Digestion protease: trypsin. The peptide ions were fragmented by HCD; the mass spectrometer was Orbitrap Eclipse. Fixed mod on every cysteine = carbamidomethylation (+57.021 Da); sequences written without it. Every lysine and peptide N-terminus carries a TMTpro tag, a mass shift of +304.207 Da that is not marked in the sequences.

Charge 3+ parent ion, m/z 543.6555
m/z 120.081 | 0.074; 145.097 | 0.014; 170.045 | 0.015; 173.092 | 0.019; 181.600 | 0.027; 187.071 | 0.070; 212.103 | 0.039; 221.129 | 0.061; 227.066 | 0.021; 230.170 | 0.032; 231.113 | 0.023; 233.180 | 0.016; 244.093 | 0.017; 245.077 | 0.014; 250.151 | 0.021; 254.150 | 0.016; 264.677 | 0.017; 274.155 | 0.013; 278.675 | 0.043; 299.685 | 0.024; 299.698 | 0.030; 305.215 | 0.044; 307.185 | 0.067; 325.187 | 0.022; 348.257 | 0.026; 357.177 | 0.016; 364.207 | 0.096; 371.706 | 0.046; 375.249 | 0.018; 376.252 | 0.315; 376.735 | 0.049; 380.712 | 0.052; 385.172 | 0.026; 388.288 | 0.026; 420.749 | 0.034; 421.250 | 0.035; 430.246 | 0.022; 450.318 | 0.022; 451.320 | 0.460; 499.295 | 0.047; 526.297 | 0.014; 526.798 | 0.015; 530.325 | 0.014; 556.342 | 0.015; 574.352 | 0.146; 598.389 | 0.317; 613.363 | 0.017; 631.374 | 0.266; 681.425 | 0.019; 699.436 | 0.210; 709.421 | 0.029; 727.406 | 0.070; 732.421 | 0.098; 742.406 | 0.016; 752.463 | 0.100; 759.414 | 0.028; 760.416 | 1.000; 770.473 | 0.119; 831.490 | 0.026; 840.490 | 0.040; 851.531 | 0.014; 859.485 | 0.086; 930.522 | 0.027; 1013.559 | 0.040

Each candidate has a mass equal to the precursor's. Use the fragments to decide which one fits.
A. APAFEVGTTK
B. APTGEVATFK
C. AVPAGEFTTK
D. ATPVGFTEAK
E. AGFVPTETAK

Best fit: B
Matched b and y ions stand at 2 for A, 11 for B, 2 for C, 3 for D and 2 for E.

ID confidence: 99%
Assignments: y1+ +K = 451.320; y2+ +F = 598.389; y2++ = 299.698; y3+ +T = 699.436; y4+ +A = 770.473; b1+ +A = 376.252; b3+ +PT = 574.352; b4+ +G = 631.374; b5+ +E = 760.416; b6+ +V = 859.485; b7+ +A = 930.522; y3-H2O+ = 681.425; y4-H2O+ = 752.463; y4-H2O++ = 376.735; y5-H2O+ = 851.531; b3-H2O+ = 556.342; b4-H2O+ = 613.363; b5-H2O+ = 742.406; b8-H2O+ = 1013.559; a1+ = 348.257; a5+ = 732.421; a6+ = 831.490; int AT-CO = 145.097; int AT = 173.092; int GE = 187.071; int GEVA = 357.177; int PTGE = 385.172; immonium F = 120.081; cleaved tag = 305.215